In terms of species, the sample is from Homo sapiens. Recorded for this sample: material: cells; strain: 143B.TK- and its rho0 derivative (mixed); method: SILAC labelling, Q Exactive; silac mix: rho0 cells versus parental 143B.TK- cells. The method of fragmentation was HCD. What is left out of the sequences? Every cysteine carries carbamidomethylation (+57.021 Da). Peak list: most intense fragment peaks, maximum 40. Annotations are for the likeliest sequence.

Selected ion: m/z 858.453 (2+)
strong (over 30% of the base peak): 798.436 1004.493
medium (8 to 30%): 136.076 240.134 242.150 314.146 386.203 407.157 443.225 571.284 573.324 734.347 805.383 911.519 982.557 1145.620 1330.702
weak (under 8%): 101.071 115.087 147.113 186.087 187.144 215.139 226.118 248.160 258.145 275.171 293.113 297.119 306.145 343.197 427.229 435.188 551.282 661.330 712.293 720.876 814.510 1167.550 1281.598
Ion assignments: y1+ +K (147.113), y2+ +T (248.160), y5+ +PDL (573.324), y7+ +PQ (798.436), y8+ +I (911.519), y9+ +A (982.557), y10+ +Y (1145.620), y12+ +GQ (1330.702), b2+ +[Carbamyl]-TI (258.145), b3+ +Q (386.203), b4+ +G (443.225), b5+ +Q (571.284), b6+ +Y (734.347), b7+ +A (805.383), y13-H2O++ (720.876), b2-H2O+ (240.134), QG internal (186.087), LT-CO internal (187.144), LT internal (215.139), PQ internal (226.118), IQ internal (242.150), QGQ internal (314.146), IQGQ internal (427.229), PQPDL internal (551.282), imm Q (101.071), imm Y (136.076)
Best candidate: [Carbamyl]-TIQGQYAIPQPDLTK (confidence 99%)
Elemental formula: C76H122N20O25
Calculated mass: 1714.8890 Da
From protein: Poly(rC)-binding protein 2 (PCBP2, Q15366)
Protein positions: 231-245
Measured neutral mass: 1714.891 Da
Order taken from the database: T1-I2, P9-Q10, P11-L13